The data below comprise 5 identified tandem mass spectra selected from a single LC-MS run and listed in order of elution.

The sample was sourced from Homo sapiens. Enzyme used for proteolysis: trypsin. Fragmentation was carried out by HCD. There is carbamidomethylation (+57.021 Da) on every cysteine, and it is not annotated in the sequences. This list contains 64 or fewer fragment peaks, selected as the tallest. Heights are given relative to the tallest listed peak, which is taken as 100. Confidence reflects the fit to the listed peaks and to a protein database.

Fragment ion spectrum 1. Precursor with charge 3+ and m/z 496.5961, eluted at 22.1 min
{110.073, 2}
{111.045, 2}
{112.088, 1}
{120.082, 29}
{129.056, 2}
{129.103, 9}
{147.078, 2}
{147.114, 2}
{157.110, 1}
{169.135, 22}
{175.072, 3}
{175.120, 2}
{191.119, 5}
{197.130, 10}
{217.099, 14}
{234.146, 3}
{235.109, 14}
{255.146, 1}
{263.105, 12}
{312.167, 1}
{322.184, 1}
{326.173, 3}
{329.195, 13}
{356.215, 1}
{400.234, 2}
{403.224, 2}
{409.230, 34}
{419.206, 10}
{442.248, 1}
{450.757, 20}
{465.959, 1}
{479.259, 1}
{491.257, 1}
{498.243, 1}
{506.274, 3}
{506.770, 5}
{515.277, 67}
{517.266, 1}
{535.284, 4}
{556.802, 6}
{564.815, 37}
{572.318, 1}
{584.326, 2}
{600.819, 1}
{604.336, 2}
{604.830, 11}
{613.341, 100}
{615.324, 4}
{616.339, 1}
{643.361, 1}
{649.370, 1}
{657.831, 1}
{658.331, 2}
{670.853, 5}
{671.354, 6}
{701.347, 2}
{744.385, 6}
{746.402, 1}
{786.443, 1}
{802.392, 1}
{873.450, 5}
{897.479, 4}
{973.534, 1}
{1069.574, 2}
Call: FDPVETKGEGPRR (99%)
Intensity explained: 76%
Bond coverage: 7 of 12
Observed mass: 1486.766 Da
Fragment matches:
112.088 → immonium R-NH3
120.082 → immonium F
157.110 → y1-H2O+
169.135 → internal PV-CO
175.120 → y1+
197.130 → internal PV
235.109 → a2+
263.105 → b2+
326.173 → internal PVE
400.234 → y7++
409.230 → y11+++
442.248 → y8-NH3++
450.757 → y8++
506.274 → y9-H2O++
506.770 → y9-NH3++
515.277 → y9++
564.815 → y10++
604.336 → y11-H2O++
604.830 → y11-NH3++
613.341 → y11++
670.853 → y12++
671.354 → y12++ isotope
744.385 → precursor++

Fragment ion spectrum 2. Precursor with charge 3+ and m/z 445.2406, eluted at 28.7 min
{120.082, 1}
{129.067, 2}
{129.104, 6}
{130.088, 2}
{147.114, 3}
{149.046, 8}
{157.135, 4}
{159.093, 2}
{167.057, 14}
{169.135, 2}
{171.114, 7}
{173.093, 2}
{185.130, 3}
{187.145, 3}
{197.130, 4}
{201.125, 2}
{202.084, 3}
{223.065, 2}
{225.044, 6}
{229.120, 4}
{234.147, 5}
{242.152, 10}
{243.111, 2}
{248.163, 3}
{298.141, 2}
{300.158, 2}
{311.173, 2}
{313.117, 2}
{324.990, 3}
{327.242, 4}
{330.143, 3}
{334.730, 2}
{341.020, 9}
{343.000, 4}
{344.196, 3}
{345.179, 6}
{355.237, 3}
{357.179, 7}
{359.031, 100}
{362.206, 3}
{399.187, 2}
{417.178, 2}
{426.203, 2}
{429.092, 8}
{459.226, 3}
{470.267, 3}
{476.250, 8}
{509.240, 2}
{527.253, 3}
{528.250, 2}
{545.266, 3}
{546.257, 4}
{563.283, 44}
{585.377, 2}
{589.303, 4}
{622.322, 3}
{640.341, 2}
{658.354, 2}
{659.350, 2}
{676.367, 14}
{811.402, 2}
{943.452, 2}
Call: LGAIN[+0.9840]STLSNQSK (99%)
Intensity explained: 40%
Bond coverage: 10 of 12
Observed mass: 1332.700 Da
Fragment matches:
129.104 → y1-H2O+
130.088 → y1-NH3+
147.114 → y1+
171.114 → b2+
173.093 → y3-NH3++
234.147 → y2+
242.152 → b3+
300.158 → internal AIN[+0.9840]
327.242 → a4+
330.143 → internal SNQ
344.196 → y3-H2O+
345.179 → y3-NH3+
355.237 → b4+
357.179 → internal GAIN[+0.9840]
362.206 → y3+
417.178 → internal SNQS
459.226 → y4-NH3+
470.267 → b5+
476.250 → y4+
546.257 → y5-NH3+
563.283 → y5+
640.341 → b7-H2O+
658.354 → y6-H2O+
676.367 → y6+

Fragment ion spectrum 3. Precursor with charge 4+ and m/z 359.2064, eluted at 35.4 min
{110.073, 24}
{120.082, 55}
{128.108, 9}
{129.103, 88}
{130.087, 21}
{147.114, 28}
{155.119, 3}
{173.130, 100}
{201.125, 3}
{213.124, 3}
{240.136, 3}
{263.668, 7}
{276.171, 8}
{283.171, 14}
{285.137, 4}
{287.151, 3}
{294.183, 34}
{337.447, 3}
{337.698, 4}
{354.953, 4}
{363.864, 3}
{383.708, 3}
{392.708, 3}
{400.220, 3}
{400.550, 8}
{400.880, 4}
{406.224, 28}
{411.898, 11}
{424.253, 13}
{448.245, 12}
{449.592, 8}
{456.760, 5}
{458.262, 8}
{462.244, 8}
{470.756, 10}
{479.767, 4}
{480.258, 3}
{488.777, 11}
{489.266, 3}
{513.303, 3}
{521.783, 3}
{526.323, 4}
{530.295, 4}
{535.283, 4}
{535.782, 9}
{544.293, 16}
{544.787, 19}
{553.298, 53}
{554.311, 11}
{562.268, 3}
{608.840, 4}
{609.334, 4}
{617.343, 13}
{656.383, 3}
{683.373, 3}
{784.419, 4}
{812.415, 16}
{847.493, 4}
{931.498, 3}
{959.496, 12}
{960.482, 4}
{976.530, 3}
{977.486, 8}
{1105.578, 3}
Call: SLKEEFRLHFK (99%)
Intensity explained: 74%
Bond coverage: 7 of 10
Observed mass: 1432.796 Da
Fragment matches:
110.073 → immonium H
120.082 → immonium F
129.103 → y1-H2O+
130.087 → y1-NH3+
147.114 → y1+
173.130 → a2+
201.125 → b2+
276.171 → y2-H2O+
283.171 → y6+++
285.137 → internal HF
294.183 → y2+
337.447 → y10++++
337.698 → y10++++ isotope
354.953 → precursor-NH3++++
411.898 → y9+++
424.253 → y6++
449.592 → y10+++
458.262 → b4+
479.767 → y7-H2O++
480.258 → y7-NH3++
488.777 → y7++
544.293 → y8-H2O++
544.787 → y8-NH3++
553.298 → y8++
562.268 → internal EEFR
608.840 → y9-NH3++
617.343 → y9++
847.493 → y6+
959.496 → y7-NH3+
976.530 → y7+
1105.578 → y8+

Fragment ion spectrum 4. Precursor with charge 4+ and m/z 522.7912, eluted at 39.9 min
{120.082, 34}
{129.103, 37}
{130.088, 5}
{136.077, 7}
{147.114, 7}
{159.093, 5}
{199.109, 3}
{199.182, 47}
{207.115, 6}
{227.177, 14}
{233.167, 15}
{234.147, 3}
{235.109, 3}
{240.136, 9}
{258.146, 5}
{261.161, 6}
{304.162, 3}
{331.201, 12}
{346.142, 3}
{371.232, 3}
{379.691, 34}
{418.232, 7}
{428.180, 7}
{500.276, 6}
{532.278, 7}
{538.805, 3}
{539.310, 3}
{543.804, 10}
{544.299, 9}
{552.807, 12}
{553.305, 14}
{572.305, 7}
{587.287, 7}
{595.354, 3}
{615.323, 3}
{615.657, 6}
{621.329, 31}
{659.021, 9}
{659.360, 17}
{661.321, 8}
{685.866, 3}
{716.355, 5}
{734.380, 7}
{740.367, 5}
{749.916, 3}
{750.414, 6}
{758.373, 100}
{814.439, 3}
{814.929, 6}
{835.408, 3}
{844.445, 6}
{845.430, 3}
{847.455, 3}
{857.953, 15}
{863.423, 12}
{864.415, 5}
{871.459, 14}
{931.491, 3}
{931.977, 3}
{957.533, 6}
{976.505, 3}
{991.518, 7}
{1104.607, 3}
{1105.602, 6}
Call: ILFSEKEIQ[+0.9840]KLPENSPSK (99%)
Intensity explained: 74%
Bond coverage: 16 of 17
Observed mass: 2087.136 Da
Fragment matches:
120.082 → immonium F
129.103 → y1-H2O+
130.088 → y1-NH3+
147.114 → y1+
199.182 → a2+
207.115 → internal FS-CO
227.177 → b2+
233.167 → internal LF-CO
234.147 → y2+
235.109 → internal FS
240.136 → internal EK-H2O
258.146 → internal EK
261.161 → internal LF
331.201 → y3+
371.232 → internal KEI
379.691 → y7++
418.232 → y4+
428.180 → internal PENS
500.276 → y9++
532.278 → y5+
572.305 → y15+++
621.329 → y16+++
659.021 → y17+++
659.360 → y17+++ isotope
661.321 → y6+
685.866 → y12++
740.367 → y7-H2O+
749.916 → y13++
758.373 → y7+
814.439 → y14++
847.455 → b7+
857.953 → y15++
871.459 → y8+
931.491 → y16++

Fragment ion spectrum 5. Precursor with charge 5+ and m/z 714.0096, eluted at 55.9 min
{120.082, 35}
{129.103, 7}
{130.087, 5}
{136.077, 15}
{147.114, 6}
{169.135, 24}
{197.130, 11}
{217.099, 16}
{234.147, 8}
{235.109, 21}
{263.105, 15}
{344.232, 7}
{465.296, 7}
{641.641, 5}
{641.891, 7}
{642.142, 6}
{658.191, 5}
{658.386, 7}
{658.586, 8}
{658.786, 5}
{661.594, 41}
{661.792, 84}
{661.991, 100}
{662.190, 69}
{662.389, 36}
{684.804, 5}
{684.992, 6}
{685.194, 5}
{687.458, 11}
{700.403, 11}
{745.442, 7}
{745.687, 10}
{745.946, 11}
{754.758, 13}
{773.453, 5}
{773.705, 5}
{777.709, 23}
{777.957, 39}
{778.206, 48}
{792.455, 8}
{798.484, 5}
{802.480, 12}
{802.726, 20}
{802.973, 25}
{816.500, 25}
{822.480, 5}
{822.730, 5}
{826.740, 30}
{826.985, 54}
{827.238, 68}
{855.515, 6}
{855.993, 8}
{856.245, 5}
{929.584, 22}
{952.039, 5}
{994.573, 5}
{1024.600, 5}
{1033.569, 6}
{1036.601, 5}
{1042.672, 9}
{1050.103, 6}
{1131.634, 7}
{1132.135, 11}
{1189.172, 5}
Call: FDPVETKGEGPRRLKNLYFLYLIELRALSK (90%)
Intensity explained: 45%
Bond coverage: 8 of 29
Observed mass: 3565.012 Da
Fragment matches:
120.082 → immonium F
129.103 → y1-H2O+
130.087 → y1-NH3+
136.077 → immonium Y
147.114 → y1+
234.147 → y2+
235.109 → a2+
263.105 → b2+
344.232 → y6++
465.296 → y8++
661.594 → y28^5
661.792 → y28^5 isotope
661.991 → y28^5 2nd isotope
662.190 → y28^5 3rd isotope
687.458 → y6+
798.484 → y7-H2O+
816.500 → y7+
929.584 → y8+
1036.601 → y26+++
1042.672 → y9+